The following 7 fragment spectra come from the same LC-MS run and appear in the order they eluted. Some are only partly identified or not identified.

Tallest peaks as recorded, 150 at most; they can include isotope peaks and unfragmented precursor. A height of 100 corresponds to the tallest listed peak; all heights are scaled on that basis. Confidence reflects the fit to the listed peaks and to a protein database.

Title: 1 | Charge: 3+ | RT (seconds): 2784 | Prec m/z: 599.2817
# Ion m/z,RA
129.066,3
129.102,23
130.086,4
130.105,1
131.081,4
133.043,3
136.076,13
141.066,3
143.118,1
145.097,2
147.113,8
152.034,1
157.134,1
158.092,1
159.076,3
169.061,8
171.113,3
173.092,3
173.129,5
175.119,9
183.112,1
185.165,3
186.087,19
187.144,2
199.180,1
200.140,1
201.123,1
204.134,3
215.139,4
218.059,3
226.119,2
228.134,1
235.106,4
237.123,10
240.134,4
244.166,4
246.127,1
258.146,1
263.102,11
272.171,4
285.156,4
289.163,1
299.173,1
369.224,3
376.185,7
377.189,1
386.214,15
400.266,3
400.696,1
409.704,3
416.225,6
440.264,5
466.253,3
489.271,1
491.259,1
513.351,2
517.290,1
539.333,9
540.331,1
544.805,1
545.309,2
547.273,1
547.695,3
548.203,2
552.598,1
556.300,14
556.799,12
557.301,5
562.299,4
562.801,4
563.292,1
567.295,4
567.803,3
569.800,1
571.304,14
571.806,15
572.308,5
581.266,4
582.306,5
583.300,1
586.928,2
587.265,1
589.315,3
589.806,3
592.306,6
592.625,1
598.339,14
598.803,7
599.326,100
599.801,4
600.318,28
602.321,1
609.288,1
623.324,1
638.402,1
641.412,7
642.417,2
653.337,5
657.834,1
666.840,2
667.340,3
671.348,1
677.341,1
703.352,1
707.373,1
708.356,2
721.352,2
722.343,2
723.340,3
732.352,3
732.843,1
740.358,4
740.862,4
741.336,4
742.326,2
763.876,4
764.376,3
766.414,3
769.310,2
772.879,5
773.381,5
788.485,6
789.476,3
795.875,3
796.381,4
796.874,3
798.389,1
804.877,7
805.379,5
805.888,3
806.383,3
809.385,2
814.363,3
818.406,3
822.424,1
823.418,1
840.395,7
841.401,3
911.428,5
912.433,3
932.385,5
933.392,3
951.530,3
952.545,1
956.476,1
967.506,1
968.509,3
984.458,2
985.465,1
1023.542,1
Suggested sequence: GQEM[Oxidation]EDHYFGALKPR via the M+2 peak - 99%
PTMs: oxidation on M4
Explained intensity: 19%
Measured neutral mass: 1794.823 Da (M+2 peak)
Annotated peaks: {"136.076": "Imm-Y", "158.092": "a2", "169.061": "b2-NH3", "175.119": "y1", "186.087": "b2", "272.171": "y2", "400.266": "y3", "513.351": "y4", "544.805": "y9^2+", "545.309": "y9^2+ 13C", "602.321": "y10^2+", "641.412": "y6", "642.417": "y6 13C", "657.834": "y11-H2O^2+", "666.840": "y11^2+", "667.340": "y11^2+ 13C", "708.356": "y12-CH4SO^2+", "740.358": "y12^2+", "740.862": "y12^2+ 13C", "772.879": "y13-CH4SO^2+", "773.381": "y13-CH4SO^2+ 13C", "788.485": "y7", "795.875": "y13-H2O^2+", "796.381": "y13-H2O^2+ 13C", "804.877": "y13^2+", "805.379": "y13^2+ 13C", "805.888": "y13^2+ 13C2", "806.383": "y13^2+ 13C3", "951.530": "y8"}

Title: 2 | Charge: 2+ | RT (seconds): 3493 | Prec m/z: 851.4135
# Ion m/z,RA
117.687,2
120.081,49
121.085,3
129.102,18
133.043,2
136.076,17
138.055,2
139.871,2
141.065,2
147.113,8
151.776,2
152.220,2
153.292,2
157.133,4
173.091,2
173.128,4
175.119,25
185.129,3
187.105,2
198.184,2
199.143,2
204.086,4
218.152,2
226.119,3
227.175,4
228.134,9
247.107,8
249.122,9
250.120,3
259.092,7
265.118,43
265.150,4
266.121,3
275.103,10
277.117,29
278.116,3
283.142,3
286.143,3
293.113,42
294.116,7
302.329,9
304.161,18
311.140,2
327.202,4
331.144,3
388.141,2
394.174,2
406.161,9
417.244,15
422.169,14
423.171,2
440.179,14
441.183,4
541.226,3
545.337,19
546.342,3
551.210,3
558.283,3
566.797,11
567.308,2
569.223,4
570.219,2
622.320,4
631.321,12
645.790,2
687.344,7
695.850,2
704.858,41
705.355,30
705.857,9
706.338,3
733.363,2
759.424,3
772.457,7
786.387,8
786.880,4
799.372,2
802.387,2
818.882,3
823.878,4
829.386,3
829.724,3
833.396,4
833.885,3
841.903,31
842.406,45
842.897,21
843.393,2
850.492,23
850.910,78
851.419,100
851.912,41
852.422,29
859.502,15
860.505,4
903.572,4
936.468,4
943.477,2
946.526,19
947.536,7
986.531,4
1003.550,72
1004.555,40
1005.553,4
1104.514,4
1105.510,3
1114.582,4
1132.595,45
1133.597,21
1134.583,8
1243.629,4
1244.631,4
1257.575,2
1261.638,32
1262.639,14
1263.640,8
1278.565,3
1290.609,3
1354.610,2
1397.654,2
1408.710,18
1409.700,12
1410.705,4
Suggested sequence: EYFEEGSSNIKIER via the M+1 peak - 99%
PTMs: none
Explained intensity: 76%
Measured neutral mass: 1700.812 Da (M+1 peak)
Annotated peaks: {"120.081": "Imm-F", "121.085": "Imm-F 13C", "136.076": "Imm-Y", "175.119": "y1", "228.134": "internal NI", "249.122": "internal FE-CO", "259.092": "internal EE", "265.118": "a2", "266.121": "a2 13C", "275.103": "b2-H2O", "277.117": "internal FE", "283.142": "internal YF-CO", "293.113": "b2", "294.116": "b2 13C", "304.161": "y2", "311.140": "internal YF", "406.161": "internal FEE", "417.244": "y3", "422.169": "b3-H2O", "423.171": "b3-H2O 13C", "440.179": "b3", "441.183": "b3 13C", "541.226": "a4", "545.337": "y4", "546.342": "y4 13C", "551.210": "b4-H2O", "558.283": "y10-NH3^2+", "566.797": "y10^2+", "569.223": "b4", "622.320": "y11-H2O^2+", "631.321": "y11^2+", "695.850": "y12-H2O^2+", "704.858": "y12^2+", "705.355": "y12^2+ 13C", "705.857": "y12^2+ 13C2", "772.457": "y6", "786.387": "y13^2+", "841.903": "precursor-H2O^2+", "842.406": "precursor-NH3^2+", "850.910": "precursor^2+", "851.419": "precursor^2+ 13C", "859.502": "y7", "860.505": "y7 13C", "946.526": "y8", "947.536": "y8 13C", "986.531": "y9-NH3", "1003.550": "y9", "1004.555": "y9 13C", "1005.553": "y9 13C2", "1114.582": "y10-H2O", "1132.595": "y10", "1133.597": "y10 13C", "1243.629": "y11-H2O", "1244.631": "y11-H2O 13C", "1261.638": "y11", "1262.639": "y11 13C", "1263.640": "y11 13C2", "1397.654": "b12", "1408.710": "y12"}

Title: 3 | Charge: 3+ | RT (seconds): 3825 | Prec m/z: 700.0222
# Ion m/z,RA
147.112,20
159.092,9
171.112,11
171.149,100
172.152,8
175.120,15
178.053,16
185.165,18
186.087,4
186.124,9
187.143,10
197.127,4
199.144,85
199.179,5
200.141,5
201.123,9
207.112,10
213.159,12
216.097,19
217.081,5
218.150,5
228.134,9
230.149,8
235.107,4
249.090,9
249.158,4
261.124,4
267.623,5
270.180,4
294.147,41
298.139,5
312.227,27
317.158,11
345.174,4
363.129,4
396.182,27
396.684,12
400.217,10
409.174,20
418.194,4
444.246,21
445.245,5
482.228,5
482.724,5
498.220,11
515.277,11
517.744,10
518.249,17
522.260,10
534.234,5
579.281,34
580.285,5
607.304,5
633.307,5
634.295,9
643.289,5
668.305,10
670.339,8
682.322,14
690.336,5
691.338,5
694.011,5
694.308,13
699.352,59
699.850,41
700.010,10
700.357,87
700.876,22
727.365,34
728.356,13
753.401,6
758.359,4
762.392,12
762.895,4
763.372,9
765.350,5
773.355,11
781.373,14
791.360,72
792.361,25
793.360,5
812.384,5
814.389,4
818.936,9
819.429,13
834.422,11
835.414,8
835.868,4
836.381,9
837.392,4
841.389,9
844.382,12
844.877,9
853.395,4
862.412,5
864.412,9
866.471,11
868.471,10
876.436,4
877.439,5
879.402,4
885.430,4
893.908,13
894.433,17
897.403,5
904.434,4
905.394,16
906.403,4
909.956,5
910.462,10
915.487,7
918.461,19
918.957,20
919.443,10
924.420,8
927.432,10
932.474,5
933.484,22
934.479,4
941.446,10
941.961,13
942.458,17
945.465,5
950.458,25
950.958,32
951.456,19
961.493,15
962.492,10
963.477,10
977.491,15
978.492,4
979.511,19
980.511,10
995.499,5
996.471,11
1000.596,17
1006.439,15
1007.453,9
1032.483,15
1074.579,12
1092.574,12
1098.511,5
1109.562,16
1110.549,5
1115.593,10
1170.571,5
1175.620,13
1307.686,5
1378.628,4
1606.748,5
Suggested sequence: HTASHVMAQAVQNLYPEAK via the M+3 peak - 45%; HTASHVMAQAVQN[Deamidated]LYPEAK via the M+2 peak - 20%
Measured neutral mass: 2097.045 Da (M+3 peak)
Annotated peaks (top candidate): {"147.112": "y1", "201.123": "y2-NH3", "218.150": "y2", "267.623": "b5^2+", "317.158": "b6^2+", "418.194": "b8^2+", "444.246": "y4", "445.245": "y4 13C", "482.228": "b9^2+", "517.744": "b10^2+", "518.249": "b10^2+ 13C", "534.234": "b5", "607.304": "y5", "633.307": "b6", "834.422": "y7", "945.465": "y8-NH3", "979.511": "y18^2+", "1115.593": "y10-NH3"}

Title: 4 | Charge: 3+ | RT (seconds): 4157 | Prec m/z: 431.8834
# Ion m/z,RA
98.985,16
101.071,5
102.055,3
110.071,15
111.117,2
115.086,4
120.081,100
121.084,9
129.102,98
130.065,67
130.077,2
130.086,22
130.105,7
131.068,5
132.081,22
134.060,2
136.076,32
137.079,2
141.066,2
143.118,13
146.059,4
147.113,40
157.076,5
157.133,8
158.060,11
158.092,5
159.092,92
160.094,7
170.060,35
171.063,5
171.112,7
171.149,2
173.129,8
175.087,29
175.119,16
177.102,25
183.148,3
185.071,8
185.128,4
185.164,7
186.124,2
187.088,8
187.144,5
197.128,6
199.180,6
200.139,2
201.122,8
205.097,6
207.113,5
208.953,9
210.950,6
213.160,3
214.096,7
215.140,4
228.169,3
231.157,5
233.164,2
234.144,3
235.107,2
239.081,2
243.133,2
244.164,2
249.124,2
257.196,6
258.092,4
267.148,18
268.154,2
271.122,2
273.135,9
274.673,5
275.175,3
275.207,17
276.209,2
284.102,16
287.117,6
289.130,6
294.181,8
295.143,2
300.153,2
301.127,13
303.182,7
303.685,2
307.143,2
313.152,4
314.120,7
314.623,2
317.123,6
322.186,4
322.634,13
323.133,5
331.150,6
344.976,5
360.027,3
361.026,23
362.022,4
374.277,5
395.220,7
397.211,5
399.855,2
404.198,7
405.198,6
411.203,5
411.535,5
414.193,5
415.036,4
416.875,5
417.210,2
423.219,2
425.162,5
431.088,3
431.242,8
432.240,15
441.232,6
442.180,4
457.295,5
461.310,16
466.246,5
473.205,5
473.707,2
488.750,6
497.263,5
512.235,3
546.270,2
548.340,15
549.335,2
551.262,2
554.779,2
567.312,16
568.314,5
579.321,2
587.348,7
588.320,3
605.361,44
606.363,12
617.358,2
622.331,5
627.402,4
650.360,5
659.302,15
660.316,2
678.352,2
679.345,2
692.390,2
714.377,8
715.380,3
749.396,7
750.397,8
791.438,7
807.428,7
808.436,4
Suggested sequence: WNW[Oxidation]WGSSVKK - 50%; WNWW[Oxidation]GSSVKK - 25%
Measured neutral mass: 1292.628 Da
Annotated peaks (top candidate): {"129.102": "y1-H2O", "130.086": "y1-NH3", "147.113": "y1", "159.092": "Imm-W", "160.094": "Imm-W 13C", "231.157": "y4^2+", "257.196": "y2-H2O", "273.135": "a2", "274.673": "y5^2+", "275.175": "y5^2+ 13C", "275.207": "y2", "276.209": "y2 13C", "284.102": "b2-NH3", "294.181": "y6-H2O^2+", "301.127": "b2", "303.182": "y6^2+", "303.685": "y6^2+ 13C", "374.277": "y3", "461.310": "y4", "488.750": "y8-NH3^2+", "497.263": "y8^2+", "548.340": "y5", "587.348": "y6-H2O", "605.361": "y6", "606.363": "y6 13C", "791.438": "y7"}

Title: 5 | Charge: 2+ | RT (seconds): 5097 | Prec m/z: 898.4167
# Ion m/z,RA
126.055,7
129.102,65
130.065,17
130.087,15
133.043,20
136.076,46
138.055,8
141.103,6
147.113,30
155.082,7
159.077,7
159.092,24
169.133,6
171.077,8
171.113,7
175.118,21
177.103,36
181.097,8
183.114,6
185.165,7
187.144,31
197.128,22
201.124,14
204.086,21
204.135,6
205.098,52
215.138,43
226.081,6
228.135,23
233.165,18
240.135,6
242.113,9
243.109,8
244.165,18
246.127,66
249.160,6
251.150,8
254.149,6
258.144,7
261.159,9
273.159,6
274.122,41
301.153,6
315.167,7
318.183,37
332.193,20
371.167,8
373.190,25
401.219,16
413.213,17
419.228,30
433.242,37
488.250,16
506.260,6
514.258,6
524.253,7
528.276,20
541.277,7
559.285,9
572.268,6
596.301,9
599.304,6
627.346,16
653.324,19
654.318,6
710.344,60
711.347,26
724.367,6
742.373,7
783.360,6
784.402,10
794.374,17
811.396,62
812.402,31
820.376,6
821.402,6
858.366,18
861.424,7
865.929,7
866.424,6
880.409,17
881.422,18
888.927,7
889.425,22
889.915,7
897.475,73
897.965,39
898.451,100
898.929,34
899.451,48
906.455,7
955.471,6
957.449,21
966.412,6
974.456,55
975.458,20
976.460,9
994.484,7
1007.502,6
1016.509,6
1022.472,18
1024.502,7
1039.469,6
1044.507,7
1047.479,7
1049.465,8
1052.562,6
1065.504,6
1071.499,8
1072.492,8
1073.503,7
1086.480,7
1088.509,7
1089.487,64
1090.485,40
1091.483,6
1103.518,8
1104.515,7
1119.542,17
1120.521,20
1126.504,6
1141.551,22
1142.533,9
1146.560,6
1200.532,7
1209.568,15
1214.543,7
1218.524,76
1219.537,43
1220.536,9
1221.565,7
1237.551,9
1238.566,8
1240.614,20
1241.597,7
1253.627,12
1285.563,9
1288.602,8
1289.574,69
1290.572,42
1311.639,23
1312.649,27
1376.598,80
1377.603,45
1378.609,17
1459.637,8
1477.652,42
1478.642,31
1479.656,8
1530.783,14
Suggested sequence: GFLTSAEDYTGGYTGQK via the M+1 peak - 99%
PTMs: none
Explained intensity: 51%
Measured neutral mass: 1794.819 Da (M+1 peak)
Annotated peaks: {"129.102": "y1-H2O", "130.087": "y1-NH3", "136.076": "Imm-Y", "147.113": "y1", "159.077": "internal SA", "177.103": "a2", "187.144": "internal LT-CO", "197.128": "internal LT-H2O", "205.098": "b2", "215.138": "internal LT", "233.165": "internal FL-CO", "258.144": "y2-NH3", "261.159": "internal FL", "315.167": "y3-NH3", "318.183": "b3", "332.193": "y3", "401.219": "b4-H2O", "419.228": "b4", "433.242": "y4", "488.250": "b5-H2O", "506.260": "b5", "559.285": "b6-H2O", "596.301": "y5", "653.324": "y6", "710.344": "y7", "711.347": "y7 13C", "794.374": "y8-NH3", "811.396": "y8", "812.402": "y8 13C", "957.449": "y9-NH3", "966.412": "b9-H2O", "974.456": "y9", "975.458": "y9 13C", "976.460": "y9 13C2", "1089.487": "y10", "1090.485": "y10 13C", "1091.483": "y10 13C2", "1200.532": "y11-H2O", "1218.524": "y11", "1219.537": "y11 13C", "1220.536": "y11 13C2", "1289.574": "y12", "1290.572": "y12 13C", "1376.598": "y13", "1377.603": "y13 13C", "1378.609": "y13 13C2", "1459.637": "y14-H2O", "1477.652": "y14"}

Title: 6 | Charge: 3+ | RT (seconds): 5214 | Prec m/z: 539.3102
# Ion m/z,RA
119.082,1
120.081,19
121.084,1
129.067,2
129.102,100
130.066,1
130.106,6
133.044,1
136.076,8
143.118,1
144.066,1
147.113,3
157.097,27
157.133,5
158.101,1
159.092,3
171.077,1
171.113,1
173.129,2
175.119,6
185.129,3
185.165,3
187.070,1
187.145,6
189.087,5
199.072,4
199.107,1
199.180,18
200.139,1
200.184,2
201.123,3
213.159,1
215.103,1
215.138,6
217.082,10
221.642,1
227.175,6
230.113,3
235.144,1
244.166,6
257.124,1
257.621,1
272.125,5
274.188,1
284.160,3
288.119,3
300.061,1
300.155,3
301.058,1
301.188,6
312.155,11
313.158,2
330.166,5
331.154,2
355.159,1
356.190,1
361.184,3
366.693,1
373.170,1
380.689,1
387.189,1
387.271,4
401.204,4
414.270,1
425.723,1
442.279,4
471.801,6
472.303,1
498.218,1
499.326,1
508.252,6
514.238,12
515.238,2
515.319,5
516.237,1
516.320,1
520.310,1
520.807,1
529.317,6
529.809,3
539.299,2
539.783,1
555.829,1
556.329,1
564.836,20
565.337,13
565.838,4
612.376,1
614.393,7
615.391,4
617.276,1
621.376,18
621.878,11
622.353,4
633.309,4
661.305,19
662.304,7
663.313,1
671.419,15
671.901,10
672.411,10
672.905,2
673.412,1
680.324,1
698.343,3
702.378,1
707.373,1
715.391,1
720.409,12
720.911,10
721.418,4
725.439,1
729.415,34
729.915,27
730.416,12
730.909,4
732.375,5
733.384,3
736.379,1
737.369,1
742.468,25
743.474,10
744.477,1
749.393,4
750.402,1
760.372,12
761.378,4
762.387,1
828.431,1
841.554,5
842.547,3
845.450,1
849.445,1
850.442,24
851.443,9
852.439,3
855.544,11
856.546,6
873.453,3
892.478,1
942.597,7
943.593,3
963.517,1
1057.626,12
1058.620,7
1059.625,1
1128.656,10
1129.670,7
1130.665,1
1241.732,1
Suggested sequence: GVDTLADTVKVTLGPK via the M+2 peak - 99%
PTMs: none
Explained intensity: 59%
Measured neutral mass: 1614.909 Da (M+2 peak)
Annotated peaks: {"129.102": "a2", "130.106": "a2 13C", "143.118": "internal LG-CO", "147.113": "y1", "157.097": "b2", "157.133": "internal LA-CO", "158.101": "b2 13C", "171.113": "internal LG", "173.129": "internal TV-CO", "185.129": "internal LA", "187.070": "internal AD", "187.145": "internal TL-CO", "189.087": "internal DT-CO", "199.072": "internal DT-H2O", "201.123": "internal TV", "215.103": "internal VD", "215.138": "internal TL", "217.082": "internal DT", "244.166": "y2", "272.125": "b3", "284.160": "y3-NH3", "288.119": "internal ADT", "300.155": "internal LAD", "301.188": "y3", "312.155": "internal DTL-H2O", "313.158": "internal DTL-H2O 13C", "330.166": "internal DTL", "355.159": "b4-H2O", "373.170": "b4", "387.189": "internal ADTV", "401.204": "internal DTLA", "414.270": "y4", "471.801": "y9^2+", "472.303": "y9^2+ 13C", "515.319": "y5", "516.320": "y5 13C", "520.310": "y10-H2O^2+", "520.807": "y10-H2O^2+ 13C", "529.317": "y10^2+", "555.829": "y11-H2O^2+", "556.329": "y11-H2O^2+ 13C", "564.836": "y11^2+", "565.337": "y11^2+ 13C", "565.838": "y11^2+ 13C2", "612.376": "y12-H2O^2+", "614.393": "y6", "615.391": "y6 13C", "621.376": "y12^2+", "621.878": "y12^2+ 13C", "671.901": "y13^2+", "720.409": "y14-H2O^2+", "720.911": "y14-H2O^2+ 13C", "721.418": "y14-H2O^2+ 13C2", "729.415": "y14^2+", "729.915": "y14^2+ 13C", "730.416": "y14^2+ 13C2", "841.554": "y8", "942.597": "y9", "943.593": "y9 13C", "1057.626": "y10", "1058.620": "y10 13C", "1059.625": "y10 13C2", "1128.656": "y11", "1241.732": "y12"}

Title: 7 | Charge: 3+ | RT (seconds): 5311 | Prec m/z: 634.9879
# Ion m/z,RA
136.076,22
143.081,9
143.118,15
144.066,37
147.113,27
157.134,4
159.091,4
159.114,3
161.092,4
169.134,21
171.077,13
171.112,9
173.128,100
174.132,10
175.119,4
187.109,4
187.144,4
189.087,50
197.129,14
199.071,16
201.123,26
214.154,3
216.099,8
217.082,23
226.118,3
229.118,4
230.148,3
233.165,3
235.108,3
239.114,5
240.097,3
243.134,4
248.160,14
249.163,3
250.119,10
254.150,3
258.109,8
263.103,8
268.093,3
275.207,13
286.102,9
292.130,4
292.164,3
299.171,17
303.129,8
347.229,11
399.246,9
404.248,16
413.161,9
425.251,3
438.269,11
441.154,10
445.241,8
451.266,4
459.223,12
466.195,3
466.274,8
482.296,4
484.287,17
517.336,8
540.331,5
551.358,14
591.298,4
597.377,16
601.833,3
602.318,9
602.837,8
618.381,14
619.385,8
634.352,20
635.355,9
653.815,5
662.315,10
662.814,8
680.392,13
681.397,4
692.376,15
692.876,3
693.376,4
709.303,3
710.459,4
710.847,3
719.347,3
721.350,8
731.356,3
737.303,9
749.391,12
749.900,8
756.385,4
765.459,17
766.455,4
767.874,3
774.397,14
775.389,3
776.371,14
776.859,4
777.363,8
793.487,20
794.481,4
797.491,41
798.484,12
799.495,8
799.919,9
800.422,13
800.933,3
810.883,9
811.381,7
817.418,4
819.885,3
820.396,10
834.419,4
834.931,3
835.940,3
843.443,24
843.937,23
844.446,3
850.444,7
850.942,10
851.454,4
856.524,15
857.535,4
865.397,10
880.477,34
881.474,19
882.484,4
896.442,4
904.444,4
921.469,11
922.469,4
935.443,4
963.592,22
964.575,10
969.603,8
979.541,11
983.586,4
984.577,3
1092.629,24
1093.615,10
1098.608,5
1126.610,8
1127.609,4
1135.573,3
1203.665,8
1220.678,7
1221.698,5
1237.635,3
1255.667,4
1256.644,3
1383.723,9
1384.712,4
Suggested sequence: DTSTNYQEGLLELYKK via the M+1 peak - 99%
PTMs: none
Explained intensity: 28%
Measured neutral mass: 1901.942 Da (M+1 peak)
Annotated peaks: {"136.076": "Imm-Y", "147.113": "y1", "189.087": "a2", "199.071": "b2-H2O", "217.082": "b2", "275.207": "y2", "286.102": "b3-H2O", "303.129": "internal STN", "438.269": "y3", "466.195": "internal STNY", "482.296": "y8^2+", "551.358": "y4", "601.833": "y10-H2O^2+", "680.392": "y5", "681.397": "y5 13C", "692.376": "y11^2+", "692.876": "y11^2+ 13C", "693.376": "y11^2+ 13C2", "749.391": "y12^2+", "793.487": "y6", "799.919": "y13^2+", "800.422": "y13^2+ 13C", "834.419": "y14-H2O^2+", "843.443": "y14^2+", "843.937": "y14^2+ 13C", "844.446": "y14^2+ 13C2", "963.592": "y8", "1092.629": "y9", "1203.665": "y10-NH3", "1220.678": "y10", "1383.723": "y11"}

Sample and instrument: The digestion used trypsin.